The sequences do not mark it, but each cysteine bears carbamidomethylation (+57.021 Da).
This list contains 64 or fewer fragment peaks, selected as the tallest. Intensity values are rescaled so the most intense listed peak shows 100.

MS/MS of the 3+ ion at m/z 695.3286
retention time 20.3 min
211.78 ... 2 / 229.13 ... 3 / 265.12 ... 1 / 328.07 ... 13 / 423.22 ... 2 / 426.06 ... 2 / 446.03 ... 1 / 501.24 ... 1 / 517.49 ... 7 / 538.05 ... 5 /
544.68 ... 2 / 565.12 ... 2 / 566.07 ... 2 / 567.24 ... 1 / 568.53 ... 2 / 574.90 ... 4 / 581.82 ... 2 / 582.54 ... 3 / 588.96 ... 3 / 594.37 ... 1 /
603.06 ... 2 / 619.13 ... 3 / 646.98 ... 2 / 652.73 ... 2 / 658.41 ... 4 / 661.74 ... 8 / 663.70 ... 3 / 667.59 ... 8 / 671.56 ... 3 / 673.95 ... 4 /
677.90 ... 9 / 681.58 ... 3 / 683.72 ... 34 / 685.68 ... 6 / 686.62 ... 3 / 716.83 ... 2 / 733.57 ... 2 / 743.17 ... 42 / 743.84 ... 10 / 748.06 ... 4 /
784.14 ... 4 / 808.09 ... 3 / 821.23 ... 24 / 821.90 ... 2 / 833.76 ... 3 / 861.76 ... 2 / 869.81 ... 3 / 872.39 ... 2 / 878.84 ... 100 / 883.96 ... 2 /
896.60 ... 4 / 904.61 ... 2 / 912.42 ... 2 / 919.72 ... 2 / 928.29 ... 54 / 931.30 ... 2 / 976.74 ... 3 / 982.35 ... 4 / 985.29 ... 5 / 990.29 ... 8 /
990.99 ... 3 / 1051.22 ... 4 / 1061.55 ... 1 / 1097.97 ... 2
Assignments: 661.74 y(12)²⁺ | 743.17 y(13)²⁺ | 878.84 y(16)²⁺ | 928.29 y(17)²⁺ | 229.13 b(2) | 328.07 b(3) | 1051.22 b(10) | 426.06 b(4)-NH3 | 821.23 y(15)²⁺ or a(8)
Ranking: {"NNVDGVYSSDPM[+15.9949]KDLNATK": "good"}
PTMs: oxidation on M12
Monoisotopic mass: 2082.9528 Da
Precursor mass error: +5.4 ppm
Matched intensity: 55%
Backbone bonds with an ion: 5 of 18
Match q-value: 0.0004
Neutral mass: 2082.964 Da
Order not fixed by the main ion series: D4-V6, S8-D10, P11-K19

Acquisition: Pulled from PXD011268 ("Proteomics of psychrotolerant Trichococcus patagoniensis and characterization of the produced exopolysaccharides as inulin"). The sample analysed here came from Trichococcus patagoniensis. The proteins were cleaved with trypsin. The instrument in this experiment was LTQ Orbitrap; ions were fragmented by CID. Low-resolution MS/MS; allow 0.5 m/z on fragment masses.